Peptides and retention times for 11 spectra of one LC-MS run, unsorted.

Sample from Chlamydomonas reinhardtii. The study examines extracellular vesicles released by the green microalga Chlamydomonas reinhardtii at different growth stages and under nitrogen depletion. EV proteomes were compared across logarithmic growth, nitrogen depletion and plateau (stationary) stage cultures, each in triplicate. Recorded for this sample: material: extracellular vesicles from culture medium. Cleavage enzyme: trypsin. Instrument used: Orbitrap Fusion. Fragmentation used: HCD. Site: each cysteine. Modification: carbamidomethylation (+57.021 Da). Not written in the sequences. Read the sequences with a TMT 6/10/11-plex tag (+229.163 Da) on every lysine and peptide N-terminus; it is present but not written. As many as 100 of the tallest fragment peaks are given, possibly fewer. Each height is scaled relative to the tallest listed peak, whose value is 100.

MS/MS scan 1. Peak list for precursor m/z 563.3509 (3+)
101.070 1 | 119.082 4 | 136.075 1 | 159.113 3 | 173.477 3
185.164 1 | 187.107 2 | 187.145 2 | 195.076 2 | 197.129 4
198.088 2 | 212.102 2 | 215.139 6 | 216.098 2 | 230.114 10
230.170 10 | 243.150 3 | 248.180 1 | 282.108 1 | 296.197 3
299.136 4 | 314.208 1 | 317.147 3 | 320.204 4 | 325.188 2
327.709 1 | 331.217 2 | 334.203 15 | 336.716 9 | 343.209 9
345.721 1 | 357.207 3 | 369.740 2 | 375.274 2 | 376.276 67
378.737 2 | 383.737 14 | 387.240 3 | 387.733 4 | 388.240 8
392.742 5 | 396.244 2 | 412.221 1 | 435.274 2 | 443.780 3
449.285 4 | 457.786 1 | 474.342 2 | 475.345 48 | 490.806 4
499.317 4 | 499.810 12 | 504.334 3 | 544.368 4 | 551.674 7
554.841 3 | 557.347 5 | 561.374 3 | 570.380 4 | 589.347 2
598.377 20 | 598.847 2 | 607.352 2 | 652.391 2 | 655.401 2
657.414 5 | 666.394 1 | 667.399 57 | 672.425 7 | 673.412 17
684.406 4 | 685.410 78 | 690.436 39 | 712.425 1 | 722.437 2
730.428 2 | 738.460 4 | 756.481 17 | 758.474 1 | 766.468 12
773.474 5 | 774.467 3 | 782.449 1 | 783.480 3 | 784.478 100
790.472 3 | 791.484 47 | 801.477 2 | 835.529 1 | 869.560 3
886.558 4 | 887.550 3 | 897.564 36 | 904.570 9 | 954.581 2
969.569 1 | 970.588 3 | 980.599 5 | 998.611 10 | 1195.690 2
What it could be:
- TGPLSVLTQSVK, almost certain
Peak labels: y1 = 376.276; y2 = 475.345; y4 = 690.436; y4++ = 345.721; y5 = 791.484; y5++ = 396.244; y6 = 904.570; b1 = 331.217; b2 = 388.240; b4 = 598.377; b5 = 685.410; b6 = 784.478; b7 = 897.564; b8 = 998.611; y3-H2O = 544.368; y4-H2O = 672.425; y4-NH3 = 673.412; y4-H2O++ = 336.716; y5-H2O = 773.474; y5-H2O++ = 387.240; y5-NH3++ = 387.733; y6-H2O = 886.558; y6-H2O++ = 443.780; b5-H2O = 667.399; b6-H2O = 766.468; b8-H2O = 980.599; b10-H2O = 1195.690; a4 = 570.380; a5 = 657.414; a6 = 756.481; parent-H2O+++ = 557.347; int SV-CO = 159.113; int SV = 187.107; int LT-CO = 187.145; int LT-H2O = 197.129; int QS-H2O = 198.088; int TQ-H2O = 212.102; int LT = 215.139; int QS = 216.098; int TQ = 230.114; int VLT-H2O = 296.197; int TQS-H2O = 299.136; int VLT = 314.208; int TQS = 317.147; imm. Q = 101.070; tag ion = 230.170
tR = 31.0 min

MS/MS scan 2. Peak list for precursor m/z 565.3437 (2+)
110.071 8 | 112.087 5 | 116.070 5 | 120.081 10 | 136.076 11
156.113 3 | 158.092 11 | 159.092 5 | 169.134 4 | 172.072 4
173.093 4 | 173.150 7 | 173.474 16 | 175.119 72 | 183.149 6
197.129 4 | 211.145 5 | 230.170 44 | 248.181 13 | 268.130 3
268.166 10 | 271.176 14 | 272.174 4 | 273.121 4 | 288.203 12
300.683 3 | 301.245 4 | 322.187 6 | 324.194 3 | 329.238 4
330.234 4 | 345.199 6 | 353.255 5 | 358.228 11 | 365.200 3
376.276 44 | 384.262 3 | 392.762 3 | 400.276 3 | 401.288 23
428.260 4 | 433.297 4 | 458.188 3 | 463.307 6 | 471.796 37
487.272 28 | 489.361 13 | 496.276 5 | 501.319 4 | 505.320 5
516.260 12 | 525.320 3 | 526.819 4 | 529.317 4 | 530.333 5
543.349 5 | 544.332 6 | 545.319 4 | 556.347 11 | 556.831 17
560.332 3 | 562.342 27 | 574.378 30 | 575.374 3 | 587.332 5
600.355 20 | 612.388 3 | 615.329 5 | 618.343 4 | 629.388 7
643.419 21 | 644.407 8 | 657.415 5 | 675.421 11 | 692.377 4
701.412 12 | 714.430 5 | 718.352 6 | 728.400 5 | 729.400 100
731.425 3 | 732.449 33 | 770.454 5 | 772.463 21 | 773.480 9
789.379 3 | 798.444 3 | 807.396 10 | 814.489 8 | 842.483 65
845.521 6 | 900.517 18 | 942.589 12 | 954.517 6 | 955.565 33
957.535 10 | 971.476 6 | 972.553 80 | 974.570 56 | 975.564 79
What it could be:
- QEIEILR, highly likely
- QELELLR, less likely
Peak labels, assuming the first: y1 = 175.119; y2 = 288.203; y3 = 401.288; y4 = 530.333; y5 = 643.419; y6 = 772.463; b1 = 358.228; b2 = 487.272; b3 = 600.355; b4 = 729.400; b5 = 842.483; b6 = 955.565; y1-NH3 = 158.092; y2-NH3 = 271.176; y3-NH3 = 384.262; a1 = 330.234; a5 = 814.489; parent-NH3++ = 556.831; imm. R-NH3 = 112.087; tag ion = 230.170
tR = 19.4 min

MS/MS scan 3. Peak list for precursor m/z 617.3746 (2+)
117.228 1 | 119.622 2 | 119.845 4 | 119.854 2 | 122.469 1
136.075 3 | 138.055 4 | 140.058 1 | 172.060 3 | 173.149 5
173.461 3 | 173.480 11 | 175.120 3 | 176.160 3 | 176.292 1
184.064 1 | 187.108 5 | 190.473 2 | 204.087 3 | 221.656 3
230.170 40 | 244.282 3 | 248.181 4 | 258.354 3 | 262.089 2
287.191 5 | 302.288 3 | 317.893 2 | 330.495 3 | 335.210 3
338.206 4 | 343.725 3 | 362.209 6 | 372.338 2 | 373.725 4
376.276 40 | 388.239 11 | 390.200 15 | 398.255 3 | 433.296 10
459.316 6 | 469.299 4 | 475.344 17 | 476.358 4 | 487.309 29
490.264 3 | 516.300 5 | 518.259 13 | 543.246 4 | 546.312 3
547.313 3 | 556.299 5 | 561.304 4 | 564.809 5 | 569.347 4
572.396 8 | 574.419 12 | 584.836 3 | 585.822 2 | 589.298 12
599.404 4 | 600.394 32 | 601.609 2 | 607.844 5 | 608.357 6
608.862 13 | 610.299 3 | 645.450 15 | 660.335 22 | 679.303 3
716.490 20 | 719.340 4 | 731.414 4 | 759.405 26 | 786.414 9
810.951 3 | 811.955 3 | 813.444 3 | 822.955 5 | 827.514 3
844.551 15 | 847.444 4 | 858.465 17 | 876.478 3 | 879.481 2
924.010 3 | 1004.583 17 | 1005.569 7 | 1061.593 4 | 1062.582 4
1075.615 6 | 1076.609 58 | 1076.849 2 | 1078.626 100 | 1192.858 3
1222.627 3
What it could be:
- CQAAVVK, almost certain
Peak labels: y1 = 376.276; y2 = 475.344; y3 = 574.419; y4 = 645.450; y5 = 716.490; y6 = 844.551; b1 = 390.200; b2 = 518.259; b3 = 589.298; b4 = 660.335; b5 = 759.405; b6 = 858.465; y6-NH3 = 827.514; a1 = 362.209; a2 = 490.264; a3 = 561.304; parent-NH3++ = 608.862; tag ion = 230.170
tR = 11.7 min

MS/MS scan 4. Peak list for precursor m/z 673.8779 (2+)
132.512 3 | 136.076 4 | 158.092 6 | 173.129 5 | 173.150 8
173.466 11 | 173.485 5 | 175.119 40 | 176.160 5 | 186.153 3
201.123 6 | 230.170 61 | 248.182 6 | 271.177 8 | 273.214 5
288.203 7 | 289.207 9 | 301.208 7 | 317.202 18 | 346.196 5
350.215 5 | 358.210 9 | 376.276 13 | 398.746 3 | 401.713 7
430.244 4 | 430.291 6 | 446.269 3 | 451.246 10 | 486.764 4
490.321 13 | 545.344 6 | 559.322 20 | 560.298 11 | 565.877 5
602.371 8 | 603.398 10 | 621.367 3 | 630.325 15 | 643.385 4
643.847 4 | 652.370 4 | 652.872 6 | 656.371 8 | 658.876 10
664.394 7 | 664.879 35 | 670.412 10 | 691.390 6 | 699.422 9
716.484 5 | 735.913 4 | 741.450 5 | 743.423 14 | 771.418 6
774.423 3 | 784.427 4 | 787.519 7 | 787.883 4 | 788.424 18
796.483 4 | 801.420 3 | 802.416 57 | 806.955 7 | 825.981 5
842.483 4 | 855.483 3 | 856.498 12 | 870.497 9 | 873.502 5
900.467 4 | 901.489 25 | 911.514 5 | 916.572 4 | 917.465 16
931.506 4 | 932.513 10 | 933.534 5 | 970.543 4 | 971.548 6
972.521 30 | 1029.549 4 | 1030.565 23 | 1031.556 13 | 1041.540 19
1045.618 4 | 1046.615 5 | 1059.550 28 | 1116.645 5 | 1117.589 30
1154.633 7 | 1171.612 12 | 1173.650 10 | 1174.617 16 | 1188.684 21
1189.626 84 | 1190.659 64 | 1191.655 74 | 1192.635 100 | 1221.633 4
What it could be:
- SLEDQVASIR, almost certain
Peak labels: y1 = 175.119; y2 = 288.203; y4 = 446.269; y5 = 545.344; y7 = 788.424; y8 = 917.465; y9 = 1030.565; b1 = 317.202; b2 = 430.291; b3 = 559.322; b5 = 802.416; b6 = 901.489; b7 = 972.521; b8 = 1059.550; y1-NH3 = 158.092; y2-NH3 = 271.177; y3-NH3 = 358.210; y6-NH3 = 656.371; b8-H2O = 1041.540; b9-H2O = 1154.633; a1 = 289.207; a5 = 774.423; a8 = 1031.556; parent-H2O++ = 664.879; tag ion = 230.170
tR = 18.5 min

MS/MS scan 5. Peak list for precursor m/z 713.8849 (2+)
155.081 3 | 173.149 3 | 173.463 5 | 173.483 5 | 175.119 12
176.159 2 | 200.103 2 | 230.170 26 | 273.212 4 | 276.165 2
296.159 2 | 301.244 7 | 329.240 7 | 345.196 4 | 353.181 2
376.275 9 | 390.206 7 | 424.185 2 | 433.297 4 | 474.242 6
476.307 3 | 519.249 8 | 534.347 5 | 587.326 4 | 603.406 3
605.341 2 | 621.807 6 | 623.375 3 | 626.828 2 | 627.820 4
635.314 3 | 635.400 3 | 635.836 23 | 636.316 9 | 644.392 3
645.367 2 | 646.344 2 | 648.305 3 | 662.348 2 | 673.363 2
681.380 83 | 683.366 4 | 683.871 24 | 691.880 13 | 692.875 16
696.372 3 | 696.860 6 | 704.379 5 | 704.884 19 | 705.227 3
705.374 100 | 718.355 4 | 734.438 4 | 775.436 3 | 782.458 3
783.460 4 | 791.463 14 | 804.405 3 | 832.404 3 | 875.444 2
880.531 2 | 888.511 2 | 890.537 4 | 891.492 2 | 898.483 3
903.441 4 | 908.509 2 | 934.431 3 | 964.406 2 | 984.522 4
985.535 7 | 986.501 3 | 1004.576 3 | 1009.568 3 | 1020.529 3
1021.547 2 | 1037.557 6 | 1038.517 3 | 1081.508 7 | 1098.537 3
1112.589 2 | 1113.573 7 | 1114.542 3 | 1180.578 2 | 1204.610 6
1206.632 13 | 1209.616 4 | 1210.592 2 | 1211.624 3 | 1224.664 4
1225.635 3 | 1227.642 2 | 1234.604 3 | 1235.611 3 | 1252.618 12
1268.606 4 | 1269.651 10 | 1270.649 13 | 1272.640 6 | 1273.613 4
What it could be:
- VFFREENTR, almost certain
Peak labels: y1 = 175.119; y2 = 276.165; y3 = 390.206; y4 = 519.249; y5 = 648.305; y6 = 804.405; y8 = 1098.537; b1 = 329.240; b2 = 476.307; b3 = 623.375; b5 = 908.509; b6 = 1037.557; b8++ = 626.828; y7-NH3 = 934.431; y8-NH3 = 1081.508; b5-NH3 = 891.492; b6-NH3 = 1020.529; b8-NH3 = 1235.611; a1 = 301.244; a6 = 1009.568; parent-H2O++ = 704.884; parent-NH3++ = 705.374; tag ion = 230.170
tR = 15.8 min

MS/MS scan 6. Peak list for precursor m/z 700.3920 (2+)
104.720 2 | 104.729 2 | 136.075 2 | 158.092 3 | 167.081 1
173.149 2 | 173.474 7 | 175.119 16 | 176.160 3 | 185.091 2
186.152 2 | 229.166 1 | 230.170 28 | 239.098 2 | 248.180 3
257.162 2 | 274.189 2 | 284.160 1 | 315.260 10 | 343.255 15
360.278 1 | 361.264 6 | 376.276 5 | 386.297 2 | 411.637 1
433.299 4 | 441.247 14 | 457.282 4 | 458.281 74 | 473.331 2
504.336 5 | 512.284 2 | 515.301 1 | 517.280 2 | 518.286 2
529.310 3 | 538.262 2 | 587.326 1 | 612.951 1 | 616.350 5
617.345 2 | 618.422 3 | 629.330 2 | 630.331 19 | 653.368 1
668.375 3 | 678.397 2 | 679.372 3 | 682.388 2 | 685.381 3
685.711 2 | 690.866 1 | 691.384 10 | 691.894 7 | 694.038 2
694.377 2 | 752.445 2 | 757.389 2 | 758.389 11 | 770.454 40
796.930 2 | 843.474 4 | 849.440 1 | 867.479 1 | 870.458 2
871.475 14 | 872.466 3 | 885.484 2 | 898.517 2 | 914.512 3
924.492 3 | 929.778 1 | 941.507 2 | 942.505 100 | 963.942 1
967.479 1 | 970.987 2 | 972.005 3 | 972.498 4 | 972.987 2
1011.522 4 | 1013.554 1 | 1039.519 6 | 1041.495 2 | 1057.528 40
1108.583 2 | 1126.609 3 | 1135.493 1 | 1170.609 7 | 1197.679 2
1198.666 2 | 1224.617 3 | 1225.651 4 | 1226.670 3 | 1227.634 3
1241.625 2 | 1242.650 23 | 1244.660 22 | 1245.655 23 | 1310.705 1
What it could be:
- LDGDAGLAPSVR, almost certain
Peak labels: y1 = 175.119; y2 = 274.189; y5 = 529.310; y8 = 770.454; y9 = 885.484; y11 = 1057.528; b1 = 343.255; b2 = 458.281; b3 = 515.301; b4 = 630.331; b6 = 758.389; b7 = 871.475; b8 = 942.505; b10 = 1126.609; b11 = 1225.651; y1-NH3 = 158.092; y2-NH3 = 257.162; y4-NH3 = 441.247; y5-NH3 = 512.284; y7-NH3 = 682.388; y8-H2O = 752.445; y9-H2O = 867.479; y11-H2O = 1039.519; b8-H2O = 924.492; b10-H2O = 1108.583; a1 = 315.260; a7 = 843.474; a8 = 914.512; parent-H2O++ = 691.384; int PS-H2O = 167.081; int PS = 185.091; int PSV = 284.160; tag ion = 230.170
tR = 18.0 min

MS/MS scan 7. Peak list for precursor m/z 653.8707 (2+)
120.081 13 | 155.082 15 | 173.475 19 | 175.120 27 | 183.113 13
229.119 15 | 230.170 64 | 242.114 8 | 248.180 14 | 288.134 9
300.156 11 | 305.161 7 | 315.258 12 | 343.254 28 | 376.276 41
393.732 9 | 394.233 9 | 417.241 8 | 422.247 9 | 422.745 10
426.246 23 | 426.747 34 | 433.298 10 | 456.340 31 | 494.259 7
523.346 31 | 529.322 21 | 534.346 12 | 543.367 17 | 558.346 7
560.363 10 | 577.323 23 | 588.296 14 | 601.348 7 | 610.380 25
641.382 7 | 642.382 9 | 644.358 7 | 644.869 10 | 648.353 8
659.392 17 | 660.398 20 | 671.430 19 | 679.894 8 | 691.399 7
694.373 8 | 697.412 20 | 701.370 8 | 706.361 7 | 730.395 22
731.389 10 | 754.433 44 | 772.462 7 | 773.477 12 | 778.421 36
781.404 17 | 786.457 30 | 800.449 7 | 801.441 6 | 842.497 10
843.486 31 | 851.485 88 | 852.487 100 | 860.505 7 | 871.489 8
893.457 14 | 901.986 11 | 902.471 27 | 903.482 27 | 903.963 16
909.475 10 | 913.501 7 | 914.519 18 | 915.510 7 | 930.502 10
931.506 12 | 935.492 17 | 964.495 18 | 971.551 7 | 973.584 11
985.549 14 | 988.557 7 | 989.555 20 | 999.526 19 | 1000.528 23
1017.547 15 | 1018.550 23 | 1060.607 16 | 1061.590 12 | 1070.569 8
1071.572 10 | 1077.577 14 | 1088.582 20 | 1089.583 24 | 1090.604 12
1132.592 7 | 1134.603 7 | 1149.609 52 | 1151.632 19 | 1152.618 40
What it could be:
- LADSNIAAFR, almost certain
Peak labels: y1 = 175.120; y6 = 691.399; y7 = 778.421; y8 = 893.457; y9 = 964.495; b1 = 343.254; b3 = 529.322; b5 = 730.395; b6 = 843.486; b7 = 914.519; b8 = 985.549; y2-NH3 = 305.161; a1 = 315.258; parent-H2O++ = 644.869; imm. F = 120.081; tag ion = 230.170
tR = 22.0 min

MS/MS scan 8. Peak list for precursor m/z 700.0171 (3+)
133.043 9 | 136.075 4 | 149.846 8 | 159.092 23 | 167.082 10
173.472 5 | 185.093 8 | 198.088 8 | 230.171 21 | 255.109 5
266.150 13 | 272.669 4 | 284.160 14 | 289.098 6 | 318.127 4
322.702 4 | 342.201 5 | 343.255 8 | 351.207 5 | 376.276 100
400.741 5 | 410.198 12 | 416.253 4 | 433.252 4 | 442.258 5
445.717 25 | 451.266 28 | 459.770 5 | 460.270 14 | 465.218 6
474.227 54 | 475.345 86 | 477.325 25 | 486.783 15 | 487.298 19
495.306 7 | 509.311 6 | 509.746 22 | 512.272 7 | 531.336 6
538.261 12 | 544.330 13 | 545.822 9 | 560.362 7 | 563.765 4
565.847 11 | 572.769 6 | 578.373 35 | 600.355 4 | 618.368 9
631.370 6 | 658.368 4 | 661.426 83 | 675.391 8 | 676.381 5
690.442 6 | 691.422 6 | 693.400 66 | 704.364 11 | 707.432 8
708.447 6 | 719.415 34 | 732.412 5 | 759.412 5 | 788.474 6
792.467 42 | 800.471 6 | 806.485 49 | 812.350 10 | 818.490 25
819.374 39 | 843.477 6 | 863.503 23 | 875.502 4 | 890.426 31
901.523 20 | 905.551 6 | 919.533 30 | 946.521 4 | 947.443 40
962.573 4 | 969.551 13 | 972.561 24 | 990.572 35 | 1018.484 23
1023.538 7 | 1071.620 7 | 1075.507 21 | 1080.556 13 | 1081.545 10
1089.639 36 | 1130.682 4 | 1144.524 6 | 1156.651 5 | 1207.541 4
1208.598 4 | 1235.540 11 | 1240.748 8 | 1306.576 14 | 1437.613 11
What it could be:
- GSLGCDAGAGCAMWVK, almost certain
Peak labels: y1 = 376.276; y2 = 475.345; y3 = 661.426; y4 = 792.467; y5 = 863.503; y6 = 1023.538; y6++ = 512.272; y7 = 1080.556; b4 = 544.330; b5 = 704.364; b7 = 890.426; b8 = 947.443; b9 = 1018.484; b10 = 1075.507; b11 = 1235.540; b12 = 1306.576; b13 = 1437.613; y3-NH3++ = 322.702; a11 = 1207.541; int AGC = 289.098; imm. C(cam) = 133.043; imm. W = 159.092; tag ion = 230.171
tR = 25.0 min

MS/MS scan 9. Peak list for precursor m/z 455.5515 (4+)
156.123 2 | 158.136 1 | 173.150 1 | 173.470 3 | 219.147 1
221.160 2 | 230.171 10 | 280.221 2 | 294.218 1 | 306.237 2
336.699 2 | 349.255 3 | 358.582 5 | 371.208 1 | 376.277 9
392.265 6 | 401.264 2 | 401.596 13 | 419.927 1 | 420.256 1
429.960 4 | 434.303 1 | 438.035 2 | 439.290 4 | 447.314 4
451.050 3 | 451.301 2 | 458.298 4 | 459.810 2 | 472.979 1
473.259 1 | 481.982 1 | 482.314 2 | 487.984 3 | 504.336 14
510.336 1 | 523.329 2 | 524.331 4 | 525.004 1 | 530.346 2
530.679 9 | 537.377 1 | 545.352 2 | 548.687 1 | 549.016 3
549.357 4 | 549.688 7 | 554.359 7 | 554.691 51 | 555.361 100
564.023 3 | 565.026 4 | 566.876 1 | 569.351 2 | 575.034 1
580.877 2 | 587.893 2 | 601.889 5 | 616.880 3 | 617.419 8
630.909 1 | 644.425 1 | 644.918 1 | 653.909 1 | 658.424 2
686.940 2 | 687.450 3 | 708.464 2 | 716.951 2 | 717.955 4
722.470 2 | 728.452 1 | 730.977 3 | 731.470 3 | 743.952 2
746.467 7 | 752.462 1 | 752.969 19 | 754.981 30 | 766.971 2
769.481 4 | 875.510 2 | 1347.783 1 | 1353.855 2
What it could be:
- KKEELGAK, almost certain
Peak labels: y1 = 376.277; y2 = 447.314; y3 = 504.336; y4 = 617.419; y5 = 746.467; y6 = 875.510; y7++ = 616.880; b1++ = 294.218; b3++ = 537.377; b3+++ = 358.582; b4++ = 601.889; b4+++ = 401.596; b5++ = 658.424; b5+++ = 439.290; b6++ = 686.940; b6+++ = 458.298; b7++ = 722.470; b7+++ = 481.982; y5-H2O = 728.452; parent-H2O++++ = 451.050; parent-NH3++++ = 451.301; tag ion = 230.171; b7+++ isotope = 482.314
tR = 11.9 min

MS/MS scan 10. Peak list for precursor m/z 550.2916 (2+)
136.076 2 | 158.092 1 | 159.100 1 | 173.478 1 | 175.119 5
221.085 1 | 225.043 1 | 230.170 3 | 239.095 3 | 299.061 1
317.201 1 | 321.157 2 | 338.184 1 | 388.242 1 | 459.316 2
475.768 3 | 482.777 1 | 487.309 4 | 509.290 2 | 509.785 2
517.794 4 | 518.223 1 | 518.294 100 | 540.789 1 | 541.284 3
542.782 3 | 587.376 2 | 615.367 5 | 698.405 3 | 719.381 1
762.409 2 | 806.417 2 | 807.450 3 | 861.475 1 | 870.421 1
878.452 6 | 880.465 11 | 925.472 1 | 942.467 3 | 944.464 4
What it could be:
- SAVQM(+15.99)YR, almost certain
Peak labels: y1 = 175.119; y2 = 338.184; b1 = 317.201; b2 = 388.242; b3 = 487.309; b4 = 615.367; b5 = 762.409; b6 = 925.472; y1-NH3 = 158.092; y2-NH3 = 321.157; y6-CH4SO = 719.381; b5-CH4SO = 698.405; b6-CH4SO = 861.475; a3 = 459.316; a4 = 587.376; parent-CH4SO++ = 518.294; parent-H2O++ = 541.284; imm. Y = 136.076; tag ion = 230.170
tR = 7.8 min

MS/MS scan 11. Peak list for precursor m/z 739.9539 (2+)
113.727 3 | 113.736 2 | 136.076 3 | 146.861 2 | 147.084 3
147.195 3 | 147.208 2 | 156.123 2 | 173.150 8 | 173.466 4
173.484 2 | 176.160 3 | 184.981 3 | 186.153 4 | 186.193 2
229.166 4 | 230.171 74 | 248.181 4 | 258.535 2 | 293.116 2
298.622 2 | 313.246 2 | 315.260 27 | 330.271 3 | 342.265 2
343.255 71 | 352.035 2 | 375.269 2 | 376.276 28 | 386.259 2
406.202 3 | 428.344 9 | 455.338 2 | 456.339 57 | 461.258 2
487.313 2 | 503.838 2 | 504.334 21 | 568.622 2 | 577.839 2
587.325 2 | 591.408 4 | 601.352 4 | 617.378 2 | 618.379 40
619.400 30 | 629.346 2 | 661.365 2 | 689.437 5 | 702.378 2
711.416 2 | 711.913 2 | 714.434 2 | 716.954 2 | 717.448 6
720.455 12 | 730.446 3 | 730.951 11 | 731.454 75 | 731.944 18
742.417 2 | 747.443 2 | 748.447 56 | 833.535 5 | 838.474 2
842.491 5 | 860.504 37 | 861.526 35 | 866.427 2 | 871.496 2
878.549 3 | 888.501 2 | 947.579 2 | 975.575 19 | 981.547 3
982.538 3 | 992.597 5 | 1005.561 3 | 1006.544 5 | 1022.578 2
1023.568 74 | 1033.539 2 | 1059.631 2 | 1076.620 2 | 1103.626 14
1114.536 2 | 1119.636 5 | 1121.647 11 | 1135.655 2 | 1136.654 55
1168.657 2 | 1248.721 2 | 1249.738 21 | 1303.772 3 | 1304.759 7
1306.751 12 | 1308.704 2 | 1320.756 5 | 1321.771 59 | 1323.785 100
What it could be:
- LIYEINQK, almost certain
Peak labels: y1 = 376.276; y2 = 504.334; y3 = 618.379; y4 = 731.454; y5 = 860.504; y6 = 1023.568; y7 = 1136.654; b1 = 343.255; b2 = 456.339; b3 = 619.400; b4 = 748.447; b5 = 861.526; b6 = 975.575; b7 = 1103.626; y2-NH3 = 487.313; y3-NH3 = 601.352; y4-NH3 = 714.434; y5-H2O = 842.491; y6-H2O = 1005.561; y6-NH3 = 1006.544; y7-NH3 = 1119.636; a1 = 315.260; a2 = 428.344; a3 = 591.408; a4 = 720.455; a5 = 833.535; a6 = 947.579; parent-H2O++ = 730.951; int YE = 293.116; imm. Y = 136.076; tag ion = 230.171
tR = 25.4 min